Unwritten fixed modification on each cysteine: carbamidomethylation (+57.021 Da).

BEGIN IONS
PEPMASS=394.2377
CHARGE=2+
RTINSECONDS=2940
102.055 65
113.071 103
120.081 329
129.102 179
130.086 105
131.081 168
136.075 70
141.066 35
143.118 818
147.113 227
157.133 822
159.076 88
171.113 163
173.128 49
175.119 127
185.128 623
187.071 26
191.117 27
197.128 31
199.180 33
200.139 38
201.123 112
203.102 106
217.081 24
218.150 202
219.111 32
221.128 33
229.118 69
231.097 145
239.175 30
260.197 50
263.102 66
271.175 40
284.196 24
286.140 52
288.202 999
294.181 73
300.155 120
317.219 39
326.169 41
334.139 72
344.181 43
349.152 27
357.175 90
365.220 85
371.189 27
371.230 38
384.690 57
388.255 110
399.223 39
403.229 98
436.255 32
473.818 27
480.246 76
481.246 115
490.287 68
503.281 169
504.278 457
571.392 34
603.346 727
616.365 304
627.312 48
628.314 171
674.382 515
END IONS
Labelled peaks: 143.12 (internal AV-CO); 157.13 (a2); 171.11 (internal AV); 173.13 (internal VT-CO); 175.12 (y1); 185.13 (b2); 201.12 (internal VT); 217.08 (internal TD); 229.12 (internal DL); 271.18 (y2-NH3); 284.20 (b3); 288.20 (y2); 403.23 (y3); 504.28 (y4); 603.35 (y5); 674.38 (y6)
Assignment: LAVTDLR (low, 50%); alternatively AIVTDLR (low, 45%)
The evidence is split between these peptides.
Neutral mass: 786.461 Da

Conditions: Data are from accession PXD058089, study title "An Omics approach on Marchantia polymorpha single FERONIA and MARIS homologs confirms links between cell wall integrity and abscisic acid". Origin (species): Marchantia polymorpha. Conditions of this sample: run type: fraction series; material: thallus with rhizoids; pooled conditions: Tak-1, Tak-2, Mpfer-1, Mpmri-1; extract: strong cation exchange fractionation; fraction: SCX fraction 7. Cleavage enzyme: trypsin. Setup: Q Exactive Plus, HCD.